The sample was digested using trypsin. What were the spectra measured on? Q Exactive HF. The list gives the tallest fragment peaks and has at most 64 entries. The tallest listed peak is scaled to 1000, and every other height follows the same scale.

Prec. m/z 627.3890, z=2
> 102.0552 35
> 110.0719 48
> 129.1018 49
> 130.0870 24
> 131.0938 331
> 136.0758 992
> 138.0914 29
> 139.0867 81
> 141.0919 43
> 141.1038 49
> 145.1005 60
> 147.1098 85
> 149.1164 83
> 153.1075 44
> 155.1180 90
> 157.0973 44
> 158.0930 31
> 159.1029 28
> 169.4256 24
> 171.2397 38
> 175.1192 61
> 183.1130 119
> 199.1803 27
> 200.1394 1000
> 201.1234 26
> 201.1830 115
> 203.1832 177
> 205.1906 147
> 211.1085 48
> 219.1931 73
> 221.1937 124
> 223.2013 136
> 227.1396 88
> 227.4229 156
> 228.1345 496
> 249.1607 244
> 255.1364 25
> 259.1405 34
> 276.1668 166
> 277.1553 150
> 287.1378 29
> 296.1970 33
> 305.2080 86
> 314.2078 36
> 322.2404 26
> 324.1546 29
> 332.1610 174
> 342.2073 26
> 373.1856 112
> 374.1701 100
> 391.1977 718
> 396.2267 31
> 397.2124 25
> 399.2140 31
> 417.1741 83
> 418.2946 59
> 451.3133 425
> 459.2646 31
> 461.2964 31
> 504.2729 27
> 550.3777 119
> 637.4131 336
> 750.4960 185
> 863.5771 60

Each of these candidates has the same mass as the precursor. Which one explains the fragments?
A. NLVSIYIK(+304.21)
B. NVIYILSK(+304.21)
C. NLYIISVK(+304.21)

C

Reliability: 99%
What each peak is:
136.0758 → Y immonium
183.1130 → internal IS-18
200.1394 → a2
201.1234 → internal IS
211.1085 → b2-17
228.1345 → b2
305.2080 → intact tag
373.1856 → b3-18
374.1701 → b3-17
391.1977 → b3
451.3133 → y1
504.2729 → b4
550.3777 → y2
637.4131 → y3
750.4960 → y4
863.5771 → y5